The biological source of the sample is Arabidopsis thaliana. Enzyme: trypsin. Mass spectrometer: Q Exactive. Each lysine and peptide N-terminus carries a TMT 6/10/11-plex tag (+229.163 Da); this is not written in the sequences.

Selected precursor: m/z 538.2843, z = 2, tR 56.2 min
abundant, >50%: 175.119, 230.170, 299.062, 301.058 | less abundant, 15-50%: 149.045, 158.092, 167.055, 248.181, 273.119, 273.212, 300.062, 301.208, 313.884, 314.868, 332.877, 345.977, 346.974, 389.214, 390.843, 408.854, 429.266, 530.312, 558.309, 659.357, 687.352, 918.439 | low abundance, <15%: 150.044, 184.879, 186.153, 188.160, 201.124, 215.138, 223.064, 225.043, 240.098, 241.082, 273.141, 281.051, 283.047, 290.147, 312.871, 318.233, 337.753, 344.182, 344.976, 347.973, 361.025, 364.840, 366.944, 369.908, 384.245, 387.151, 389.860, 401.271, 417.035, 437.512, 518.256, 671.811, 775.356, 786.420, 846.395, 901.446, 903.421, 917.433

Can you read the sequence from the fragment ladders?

The 2+ precursor at m/z 538.2843 corresponds to a neutral mass of 1074.554 Da.

y fragments, read from the C-terminus, starting with one water and one proton (19.018):
y1 175.119: +156.101 = R
y2 290.147: +115.028 = D
y3 389.214: +99.067 = V
y4 518.256: +129.042 = E
y6 775.356: +257.100 = maybe A + W, or E + Q; order not shown
Last y ion to MH+: 300.21 = A with the terminal +229.16

Start at 1.007 (a proton) and follow the b series from the N-terminus:
b1 301.208: +300.201 = A with the terminal +229.16
b2 429.266: +128.058 = Q
b3 558.309: +129.043 = E
b4 687.352: +129.043 = E
b5 786.420: +99.068 = V
b6 901.446: +115.026 = D
How far from the last b ion to MH+ minus water? 156.10 = R

AQEEVDR is the matched peptide, and its calculated mass is 1074.551 Da.

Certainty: 99%
Ions assigned: 175.119 -> y1, 230.170 -> intact tag, 687.352 -> b4, 558.309 -> b3, 429.266 -> b2, 301.208 -> b1, 273.212 -> a1, 530.312 -> a3, 389.214 -> y3, 273.119 -> y2-NH3, 659.357 -> a4, 158.092 -> y1-NH3, 518.256 -> y4, 901.446 -> b6, 775.356 -> y6, 786.420 -> b5, 401.271 -> a2, 387.151 -> QEE internal, 290.147 -> y2